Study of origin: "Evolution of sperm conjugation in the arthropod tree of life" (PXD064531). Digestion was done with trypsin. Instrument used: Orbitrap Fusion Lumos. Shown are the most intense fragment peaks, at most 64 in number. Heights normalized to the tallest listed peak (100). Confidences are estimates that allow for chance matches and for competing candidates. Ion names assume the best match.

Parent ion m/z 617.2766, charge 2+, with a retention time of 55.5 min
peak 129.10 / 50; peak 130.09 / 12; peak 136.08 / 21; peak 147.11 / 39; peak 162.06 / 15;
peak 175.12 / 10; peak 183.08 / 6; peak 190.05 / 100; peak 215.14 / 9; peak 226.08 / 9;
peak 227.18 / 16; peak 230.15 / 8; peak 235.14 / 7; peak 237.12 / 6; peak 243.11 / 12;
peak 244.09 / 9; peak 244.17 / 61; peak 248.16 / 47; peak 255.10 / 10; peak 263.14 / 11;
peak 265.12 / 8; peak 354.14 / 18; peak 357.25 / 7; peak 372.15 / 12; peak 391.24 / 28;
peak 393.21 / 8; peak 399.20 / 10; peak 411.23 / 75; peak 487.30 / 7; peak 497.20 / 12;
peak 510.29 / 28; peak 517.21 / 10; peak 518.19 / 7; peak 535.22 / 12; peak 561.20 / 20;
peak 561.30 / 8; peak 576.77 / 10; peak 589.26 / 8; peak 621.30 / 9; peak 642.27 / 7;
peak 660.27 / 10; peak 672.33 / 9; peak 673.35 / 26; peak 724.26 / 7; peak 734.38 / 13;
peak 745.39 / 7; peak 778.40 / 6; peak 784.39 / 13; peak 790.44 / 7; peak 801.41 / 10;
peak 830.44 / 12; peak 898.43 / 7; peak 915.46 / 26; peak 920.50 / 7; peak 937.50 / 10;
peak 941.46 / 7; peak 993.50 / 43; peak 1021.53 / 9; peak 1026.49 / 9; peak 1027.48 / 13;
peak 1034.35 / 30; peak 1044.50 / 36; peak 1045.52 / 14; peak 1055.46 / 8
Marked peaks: 147.11 [y1], 248.16 [y2], 411.23 [y3], 510.29 [y4], 673.35 [y5], 801.41 [y6], 915.46 [y7], 1044.50 [y8], 190.05 [b1], 561.20 [b4], 724.26 [b5], 129.10 [y1-H2O], 130.09 [y1-NH3], 230.15 [y2-H2O], 393.21 [y3-H2O], 784.39 [y6-NH3], 898.43 [y7-NH3], 1026.49 [y8-H2O], 1027.48 [y8-NH3], 255.10 [b2-CH4SO], 497.20 [b4-CH4SO], 660.27 [b5-CH4SO], 162.06 [a1], 226.08 [EN-H2O internal], 235.14 [YV-CO internal], 237.12 [YT-CO internal], 243.11 [NQ internal], 244.09 [EN internal], 263.14 [YV internal], 265.12 [YT internal], 354.14 [ENQ-H2O internal], 372.15 [ENQ internal], 535.22 [ENQY internal], 136.08 [Y immonium]
Proposed peptide: [+42.0106]-M[+15.9949]ENQYVYTK [0.99]
Modified residues: acetylation on the N-terminus and oxidation on M1
Calculated monoisotopic mass: 1232.5383 Da
Cleavages seen: 8 of 8
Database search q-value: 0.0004
Measured neutral mass: 1232.539 Da
Order not fixed by the main ion series: none